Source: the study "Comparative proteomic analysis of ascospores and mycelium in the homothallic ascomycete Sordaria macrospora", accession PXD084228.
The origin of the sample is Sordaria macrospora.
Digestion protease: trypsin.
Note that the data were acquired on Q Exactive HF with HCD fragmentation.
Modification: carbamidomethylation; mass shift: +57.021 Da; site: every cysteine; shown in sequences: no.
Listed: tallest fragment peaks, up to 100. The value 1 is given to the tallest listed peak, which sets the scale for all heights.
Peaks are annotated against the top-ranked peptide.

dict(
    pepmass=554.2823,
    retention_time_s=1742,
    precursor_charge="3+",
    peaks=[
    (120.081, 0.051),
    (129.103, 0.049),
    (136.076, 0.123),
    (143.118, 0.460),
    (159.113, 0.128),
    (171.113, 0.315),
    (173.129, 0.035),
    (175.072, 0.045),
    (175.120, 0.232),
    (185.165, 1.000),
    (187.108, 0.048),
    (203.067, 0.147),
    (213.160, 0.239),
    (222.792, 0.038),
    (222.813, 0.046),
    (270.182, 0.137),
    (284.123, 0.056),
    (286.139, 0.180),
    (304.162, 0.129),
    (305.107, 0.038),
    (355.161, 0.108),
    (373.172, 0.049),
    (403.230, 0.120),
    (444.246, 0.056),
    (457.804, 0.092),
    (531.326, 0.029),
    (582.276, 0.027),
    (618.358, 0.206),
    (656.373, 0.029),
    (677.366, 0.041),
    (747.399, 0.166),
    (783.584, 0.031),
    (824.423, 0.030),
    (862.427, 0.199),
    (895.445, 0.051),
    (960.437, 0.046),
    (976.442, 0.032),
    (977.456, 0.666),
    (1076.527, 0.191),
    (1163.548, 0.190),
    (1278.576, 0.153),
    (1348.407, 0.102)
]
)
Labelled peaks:
y1 +R	175.120
y2 +E	304.162
y3 +V	403.230
y4 +K	531.326
y5 +S	618.358
y6 +E	747.399
y7 +D	862.427
y8 +D	977.456
y9 +V	1076.527
y10 +S	1163.548
y10^2	582.276
y11 +D	1278.576
b2 +VI	213.160
b3 +G	270.182
y8-NH3	960.437
a2	185.165
IG-CO internal	143.118
SV-CO internal	159.113
IG internal	171.113
DS-CO internal	175.072
SV internal	187.108
DS internal	203.067
GLD internal	286.139
GLDS internal	373.172
ESKV internal	444.246
Shortlist:
1. VIGLDSVDDESKVER | near certain
Theoretical neutral mass: 1659.8315 Da | Precursor mass error: -3.9 ppm | Explained intensity: 84% | Bond coverage: 13 of 14 | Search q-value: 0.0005 | Protein: AMP deaminase (SMACR_00470, A0A8S8ZX47) | Protein positions: 660-674 | Taxon: Sordaria macrospora | Order taken from the database: V1-I2